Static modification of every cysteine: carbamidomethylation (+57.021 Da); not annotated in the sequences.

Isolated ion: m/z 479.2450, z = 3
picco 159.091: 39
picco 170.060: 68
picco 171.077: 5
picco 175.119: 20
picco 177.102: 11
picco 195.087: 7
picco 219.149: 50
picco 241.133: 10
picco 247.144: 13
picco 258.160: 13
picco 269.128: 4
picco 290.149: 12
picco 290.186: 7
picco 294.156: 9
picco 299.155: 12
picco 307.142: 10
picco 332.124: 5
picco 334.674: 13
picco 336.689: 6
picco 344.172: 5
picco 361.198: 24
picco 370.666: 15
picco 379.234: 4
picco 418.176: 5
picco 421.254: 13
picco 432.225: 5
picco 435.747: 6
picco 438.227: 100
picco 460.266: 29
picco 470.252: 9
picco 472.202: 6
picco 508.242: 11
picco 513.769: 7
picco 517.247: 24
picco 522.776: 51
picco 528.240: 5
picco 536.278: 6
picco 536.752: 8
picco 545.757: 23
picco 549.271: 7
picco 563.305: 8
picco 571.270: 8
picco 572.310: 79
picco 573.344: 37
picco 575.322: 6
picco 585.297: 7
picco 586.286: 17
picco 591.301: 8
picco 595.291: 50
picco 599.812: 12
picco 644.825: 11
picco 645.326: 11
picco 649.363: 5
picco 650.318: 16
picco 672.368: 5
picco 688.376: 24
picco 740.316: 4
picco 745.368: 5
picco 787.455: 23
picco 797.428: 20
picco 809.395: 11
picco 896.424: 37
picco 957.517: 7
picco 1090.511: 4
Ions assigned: y1 (175.12); y3 (421.25); y4 (536.28); y5 (649.36); y6 (809.40); y7 (896.42); y8 2+ (517.25); y9 (1090.51); y9 2+ (545.76); y10 2+ (595.29); y11 2+ (644.83); b2 (247.14); b9 2+ (508.24); y9-H2O 2+ (536.75); y10-H2O 2+ (586.29); a2 (219.15); internal VGH (294.16); y11 2+ isotope (645.33)
Top hit: FVVGHSCLDFVR
Assignment confidence: secure
PTMs: only the fixed ones | Chemical formula: C65H98N18O17S | Calculated mass: 1434.7078 Da | Mass error: +3.7 ppm | Share of listed intensity explained: 30% | Bond coverage: 10 of 11 | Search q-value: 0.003 | Neutral mass: 1434.713 Da | Order taken from the database: F10-V11

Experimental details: Species: Arabidopsis thaliana. The protein sample was treated with trypsin for digestion.